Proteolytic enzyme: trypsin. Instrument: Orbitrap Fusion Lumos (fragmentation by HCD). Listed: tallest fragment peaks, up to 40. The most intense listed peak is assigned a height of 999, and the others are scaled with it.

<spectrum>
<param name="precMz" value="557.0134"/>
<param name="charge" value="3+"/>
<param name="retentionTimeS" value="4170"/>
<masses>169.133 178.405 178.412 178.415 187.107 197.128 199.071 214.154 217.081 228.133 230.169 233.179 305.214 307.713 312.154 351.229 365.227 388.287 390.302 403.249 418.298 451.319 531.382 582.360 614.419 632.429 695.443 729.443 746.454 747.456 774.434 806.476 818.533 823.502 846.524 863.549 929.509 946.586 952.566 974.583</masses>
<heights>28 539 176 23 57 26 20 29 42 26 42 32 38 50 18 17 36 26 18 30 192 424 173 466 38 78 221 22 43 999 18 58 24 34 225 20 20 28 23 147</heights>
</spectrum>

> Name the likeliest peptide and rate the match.
#1 (tmtpro)-LLTDVQLMK(tmtpro) (prob. 0.99)

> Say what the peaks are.
- 199.071: internal-TD-H2O
- 217.081: internal-TD
- 228.133: internal-VQ
- 305.214: cleaved tag
- 390.302: a1
- 418.298: b1
- 451.319: y1
- 531.382: b2
- 582.360: y2
- 614.419: b3-H2O
- 632.429: b3
- 695.443: y3
- 729.443: b4-H2O
- 747.456: b4
- 806.476: y4-NH3
- 818.533: a5
- 823.502: y4
- 846.524: b5
- 946.586: a6
- 974.583: b6

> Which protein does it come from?
Heat shock factor protein 1 (HSF1, Q00613), residues 140 to 148.

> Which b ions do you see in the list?
b1, b2, b3, b4, b5 and b6.

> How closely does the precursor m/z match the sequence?
Taking 557.0120 as the calculated m/z, the error equals +2.6 ppm.